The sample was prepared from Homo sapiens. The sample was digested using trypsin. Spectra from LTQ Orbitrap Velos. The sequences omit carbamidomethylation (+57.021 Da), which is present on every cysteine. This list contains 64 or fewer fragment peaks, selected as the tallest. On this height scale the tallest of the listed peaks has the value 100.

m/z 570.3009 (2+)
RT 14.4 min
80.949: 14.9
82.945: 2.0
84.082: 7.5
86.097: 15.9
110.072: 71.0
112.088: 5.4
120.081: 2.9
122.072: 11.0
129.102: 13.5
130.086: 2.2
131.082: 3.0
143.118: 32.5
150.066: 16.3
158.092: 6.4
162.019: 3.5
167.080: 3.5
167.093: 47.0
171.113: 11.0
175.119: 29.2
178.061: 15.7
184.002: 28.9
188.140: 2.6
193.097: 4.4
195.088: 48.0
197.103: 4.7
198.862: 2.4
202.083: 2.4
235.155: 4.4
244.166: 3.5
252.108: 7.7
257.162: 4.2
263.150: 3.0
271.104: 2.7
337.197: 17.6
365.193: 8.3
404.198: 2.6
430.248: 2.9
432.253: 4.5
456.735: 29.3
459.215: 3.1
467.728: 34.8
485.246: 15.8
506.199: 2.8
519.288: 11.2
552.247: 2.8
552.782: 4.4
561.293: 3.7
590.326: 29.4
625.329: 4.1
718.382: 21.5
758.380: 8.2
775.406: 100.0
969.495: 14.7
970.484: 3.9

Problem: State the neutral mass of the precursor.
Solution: 1138.587 Da, where the mass equals 2 times (m/z − 1.00728).

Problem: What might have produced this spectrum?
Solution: GIGHGQASSAVR
Conf.: confident, 99%
Also possible: none found

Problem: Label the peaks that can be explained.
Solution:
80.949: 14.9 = ?
82.945: 2.0 = ?
84.082: 7.5 = ?
86.097: 15.9 = immonium L/I
110.072: 71.0 = immonium H
112.088: 5.4 = immonium R-NH3
120.081: 2.9 = ?
122.072: 11.0 = ?
129.102: 13.5 = ?
130.086: 2.2 = ?
131.082: 3.0 = ?
143.118: 32.5 = a2
150.066: 16.3 = ?
158.092: 6.4 = y1-NH3
162.019: 3.5 = ?
167.080: 3.5 = ?
167.093: 47.0 = int GH-CO
171.113: 11.0 = b2
175.119: 29.2 = y1
178.061: 15.7 = ?
184.002: 28.9 = ?
188.140: 2.6 = ?
193.097: 4.4 = ?
195.088: 48.0 = int GH
197.103: 4.7 = ?
198.862: 2.4 = ?
202.083: 2.4 = ?
235.155: 4.4 = ?
244.166: 3.5 = ?
252.108: 7.7 = int GHG
257.162: 4.2 = y2-NH3
263.150: 3.0 = ?
271.104: 2.7 = ?
337.197: 17.6 = a4
365.193: 8.3 = b4
404.198: 2.6 = ?
430.248: 2.9 = ?
432.253: 4.5 = y4
456.735: 29.3 = y9²⁺
459.215: 3.1 = ?
467.728: 34.8 = ?
485.246: 15.8 = y10²⁺
506.199: 2.8 = ?
519.288: 11.2 = y5
552.247: 2.8 = ?
552.782: 4.4 = ?
561.293: 3.7 = p-H2O²⁺
590.326: 29.4 = y6
625.329: 4.1 = ?
718.382: 21.5 = y7
758.380: 8.2 = y8-NH3
775.406: 100.0 = y8
969.495: 14.7 = ?
970.484: 3.9 = ?

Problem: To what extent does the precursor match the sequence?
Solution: The m/z should be 570.2994 in theory, so the error is +2.6 ppm.

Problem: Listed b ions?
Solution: b2 and b4.

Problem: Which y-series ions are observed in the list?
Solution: y1, y4, y5, y6, y7, y8, y9 and y10.